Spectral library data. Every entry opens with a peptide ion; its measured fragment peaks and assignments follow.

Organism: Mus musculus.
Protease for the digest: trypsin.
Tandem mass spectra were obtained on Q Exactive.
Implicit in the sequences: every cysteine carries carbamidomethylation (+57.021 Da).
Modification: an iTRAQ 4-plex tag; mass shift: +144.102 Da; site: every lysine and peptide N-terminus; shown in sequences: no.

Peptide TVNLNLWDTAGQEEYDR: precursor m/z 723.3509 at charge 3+
102.055 3 imm(E)
110.071 11
120.081 7
129.066 3 int. AG
130.065 13
132.081 6
133.043 3
136.076 12 imm(Y)
145.097 5 int. TA-CO
145.109 10 intact tag
158.092 5 y1-NH3
159.092 90 imm(W)
169.061 2
170.060 4
173.092 4 int. TA
175.119 48 y1
183.113 3
186.087 8 int. GQ
187.086 6
199.071 5 int. DT-H2O
200.139 5 int. NL-CO
217.082 6 int. DT
218.161 5 a1
228.134 6 int. NL
241.082 4 int. EE-H2O
246.156 13 b1
257.124 2 int. AGQ
259.092 3 int. EE
264.169 3
270.108 5
273.119 6 y2-NH3
279.097 3 int. YD
285.087 13
290.145 6 y2
291.214 12
300.171 3 int. LW
302.113 7 int. WD
310.139 7
315.129 3 int. GQE
315.214 2
321.189 2
343.701 4
345.225 15 b2
350.113 3
362.251 2
368.124 7
378.248 3
381.177 6
385.151 5 int. WDT-H2O
390.283 5
400.243 5
403.162 3 int. WDT
411.173 3 y6-H2O++
428.297 3
429.301 4
431.274 4 a3
436.182 5 y3-NH3
452.250 5
453.209 17 y3
459.268 56 b3
461.254 6
470.772 10
493.281 3
523.784 4
544.357 16 a4
564.241 3 y4-H2O
572.353 45 b4
575.298 6
576.300 14
582.252 18 y4
629.281 4
641.375 4
658.401 7 a5
668.384 2 b5-H2O
669.369 6 b5-NH3
684.394 2
685.394 6
686.395 100 b5
693.284 3 y5-H2O
695.374 5
711.294 18 y5
731.407 3
771.486 7 a6
776.351 6
782.452 4 b6-NH3
799.480 54 b6
821.346 3 y6-H2O
822.327 4 y6-NH3
839.350 7 y6
861.336 2
879.348 6 y7-NH3
896.374 57 y7
967.411 25 y8
990.517 3
1024.427 3
1068.459 22 y9
1100.579 3 b8
1165.473 6 y10-H2O
1183.486 21 y10
1369.563 4 y11
Conf.: 0.99

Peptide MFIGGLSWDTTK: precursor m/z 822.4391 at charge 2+
110.071 14
120.081 18 imm(F)
130.065 5
136.076 15
143.103 4
145.108 83 intact tag
158.092 5
159.092 17 imm(W)
173.128 4 int. LS-CO
175.119 24
178.210 7
185.092 3
188.151 7
197.128 3
201.123 5 int. LS
212.102 3
216.146 15
228.134 10 int. IGG
228.183 7
229.133 5
233.165 8
246.124 6 int. SW-CO
248.155 29 a1
251.121 4
258.144 4 int. GLS
264.183 6
274.118 6 int. SW
276.150 74 b1
279.116 5
283.143 3
290.211 3
291.215 84 y1
292.177 21
297.155 6
302.113 4 int. WD
312.172 4
313.223 3
315.167 7 int. GGLS
329.230 8
333.155 5
348.236 3
374.252 5 y2-H2O
375.202 3 int. FIGG
388.268 5
389.145 8 int. SWD
392.262 63 y2
395.225 15 a2
402.247 3
405.262 17
423.218 69 b2
431.273 6
442.315 6
447.747 3
448.305 3
449.284 9
457.289 4
464.299 3
475.301 6 y3-H2O
476.299 32
492.296 5
493.310 100 y3
508.309 22 a3
518.269 3
533.322 3
535.338 4
536.303 24 b3
545.321 36
563.331 15
590.327 6 y4-H2O
591.317 4
593.324 14 b4
596.282 4
608.338 37 y4
644.390 9
650.346 30 b5
719.420 18
735.433 7 a6
763.429 8 b6
776.406 4 y5-H2O
793.415 4
794.417 20 y5
832.451 6 b7-H2O
850.461 3 b7
863.435 5 y6-H2O
881.448 29 y6
891.469 13
994.530 5 y7
1006.492 4
1051.554 13 y8
1053.620 3
1090.568 6 y9-H2O
1107.570 3
1108.576 39 y9
1125.603 4
1153.570 7
1221.656 10 y10
1316.627 7
1368.714 8
1499.764 8
1500.757 10
Conf.: 0.99

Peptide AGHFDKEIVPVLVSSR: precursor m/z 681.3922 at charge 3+
110.071 16 imm(H)
120.081 7 imm(F)
136.076 13
145.108 42 intact tag
145.114 6
158.092 10 y1-NH3
163.118 7
169.134 17
175.119 46 y1
188.151 4 a1
195.088 4
197.128 16
213.160 4
216.146 6 b1
228.052 5
228.134 6
228.182 6
240.088 6
258.193 5
274.152 9
288.203 5
291.215 21
292.178 5
310.212 17 int. IVP
331.189 12
332.157 5 y3-NH3
349.182 7 y3
354.094 4
382.232 14 a3
385.219 4
387.237 19
402.246 13
404.298 6
409.280 7 int. IVPV
410.227 10 b3
448.251 9 y4
472.324 5
472.764 13 b6++
500.320 15
515.330 11 int. KEI
518.269 8
523.288 21
536.281 5
536.784 13
537.285 75 b7++
550.264 4
557.295 6 b4
561.279 7
561.335 19 y5
579.829 26
593.336 5
593.827 25 b8++
629.362 7
632.411 5
643.361 15 b9++
647.314 5
650.375 5
650.863 8
659.374 50
660.389 9
664.341 7 int. FDKE
672.323 17 b5
672.370 7
672.865 11
675.323 7
685.929 18 y11++
692.348 5
711.367 5
739.442 5 y7-H2O
740.434 8 y7-NH3
743.441 5 y12++
757.457 100 y7
777.426 5
783.445 4
800.405 5
803.418 5
829.397 4
856.525 19 y8
858.422 5
886.514 10
929.449 10
949.535 10
969.617 12 y9
971.506 5
987.559 31
1013.538 15
1030.561 12
1042.543 7
1073.561 11 b7
1098.652 11 y10
1103.502 8
1141.613 5
1156.617 9
1173.636 58
1186.637 6 b8
1199.618 19
1216.633 15
1217.656 12
1218.640 5
1226.747 6
Conf.: 0.99

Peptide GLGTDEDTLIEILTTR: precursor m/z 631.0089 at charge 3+
102.055 6 imm(E)
110.071 4
120.081 9
136.076 11
145.108 4 intact tag
158.092 7 y1-NH3
159.092 2
171.076 3
175.108 2 int. TT-CO
175.119 26 y1
185.093 3 int. TT-H2O
187.144 7 int. TL-CO
197.128 6 int. TL-H2O
199.071 8 int. TD-H2O
199.181 10 int. LI-CO
201.123 3
202.130 5 b1
203.103 5 int. TT
215.139 18 int. TL
217.082 5 int. TD
226.118 5
227.066 2 int. DE-H2O
227.175 6 int. LI
243.134 23 int. IE
245.077 6 int. DE
259.140 11 y2-NH3
276.166 12 y2
287.220 4 a2
291.215 6
310.103 3
315.215 11 b2
328.114 3
333.188 3
336.177 3
339.673 3
342.177 3
356.217 10 int. LIE
360.187 10 y3-NH3
372.236 11 b3
377.214 37 y3
400.700 2
404.298 2
407.688 2
421.257 2
429.257 3
439.254 3
444.215 4
449.207 2
455.274 11 b4-H2O
457.267 2 int. TLIE
458.213 8
459.269 6
467.218 8
472.287 4 y4-H2O
473.281 12 b4
490.298 49 y4
500.757 6
503.262 3
514.755 2
559.354 2
568.325 6
569.328 7
570.297 5 b5-H2O
585.373 2 y5-H2O
587.311 2
588.311 69 b5
596.279 3
603.383 62 y5
671.346 4
678.338 2
688.400 3
689.354 4 a6
714.415 12 y6-H2O
717.354 29 b6
732.425 100 y6
734.377 2
800.391 8
814.369 6 b7-H2O
827.500 3 y7-H2O
831.382 3
832.381 71 b7
845.509 70 y7
871.429 10
889.402 12
897.408 2
905.434 6 a8
914.421 4
915.418 65 b8-H2O
933.429 51 b8
958.594 11 y8
970.494 2
974.486 2
1000.507 4
1002.488 4
1018.518 6 a9
1028.502 14 b9-H2O
1046.512 25 b9
1059.640 3 y9
1159.594 4 b10
1288.640 4 b11
Conf.: 0.99

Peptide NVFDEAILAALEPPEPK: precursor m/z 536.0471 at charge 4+
101.071 4
102.055 7 imm(E)
110.071 14
120.081 73 imm(F)
133.043 4
136.076 16
145.108 20 intact tag
147.065 5
149.045 17
157.133 6
159.091 4
167.055 4
169.097 4
169.133 4
175.119 7
185.128 8
194.638 7 y2++
195.113 9
199.108 4
211.144 4
212.103 4
216.146 4
217.135 5
221.084 6
223.063 5
226.118 6
227.102 11
228.181 5
230.199 5
243.134 5
250.118 5
256.165 10 int. LAA
258.193 13
259.153 5 b1
281.051 66
291.215 100 y1
295.139 9
298.188 5
299.061 51
307.685 7 y4++
324.155 9 int. EPP
340.235 4
341.018 7
344.204 6
344.976 6
355.210 4
356.211 41 y5++
358.222 6 b2
359.028 8
359.241 3
362.252 5
370.221 23
371.278 11
373.219 7
378.247 5
387.236 3
388.236 14
388.268 67 y2
402.246 4
404.299 8
410.701 4
415.036 39
420.258 6
422.256 17
438.282 4
443.233 4
444.259 4
446.272 4
454.279 6
458.308 7
463.277 4
467.246 6
484.361 11
499.300 9 y3-H2O
503.108 9
505.289 6 b3
507.311 13
507.779 4
508.284 6
516.769 4
517.289 3
518.279 4
523.785 8
541.382 9
559.306 5
572.302 5
576.283 5
610.405 29
614.362 14 y4
620.317 22 b4
628.415 22
657.404 4
711.415 25 y5
721.364 5 a5
749.358 28 b5
820.396 48 b6
872.496 9
922.549 4
923.553 5
933.480 24 b7
Conf.: 0.99

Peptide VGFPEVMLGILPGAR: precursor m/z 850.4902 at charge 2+
101.071 11
102.055 10 imm(E)
104.053 17 imm(M)
110.071 14
120.081 81 imm(F)
129.066 19
130.050 10
136.075 23
145.108 58 intact tag
155.081 13
158.092 12 y1-NH3
159.076 8
163.119 16
175.119 42 y1
183.113 9
185.092 15
187.071 9
199.108 10
201.123 9
211.144 11
216.097 15
216.182 15 a1
226.082 22
226.118 10 int. PGA
227.103 21
229.118 13
235.107 19
240.086 9
240.098 33
241.081 10
244.092 22
244.178 13 b1
258.108 22
258.194 13
259.091 10
276.119 9
277.119 9
291.215 23
292.177 11
300.119 32
300.155 8
301.199 20 b2
303.120 18
318.145 12
326.171 20 int. PEV
331.188 10
340.197 9
355.125 12
357.176 15
358.221 15
370.724 9
373.136 8
379.730 9
383.205 31 y4-NH3
385.208 11
400.230 35 y4
404.190 22
405.261 23
412.243 13
413.203 24
418.225 25
420.273 99 a3
427.243 12
445.252 20
448.267 42 b3
455.759 8 y9-NH3++
476.298 25
489.278 31
496.287 11 y5-NH3
500.237 10
513.314 14 y5
517.273 38
526.312 26
544.322 34
545.321 36 b4
553.294 27
563.331 14
581.287 61
627.317 15 int. PEVMLG
652.363 17
657.406 27
674.362 9 b5
680.355 72
683.421 16 y7
731.422 19
750.393 9
751.393 88
758.456 9
796.505 21 y8
910.516 9 y9-NH3
911.518 10
927.544 20 y9
979.506 57
1009.548 23
1010.544 38
1026.612 18 y10
1034.708 10
1252.711 100 y12
1456.798 22 y14
1555.865 17
Conf.: 0.99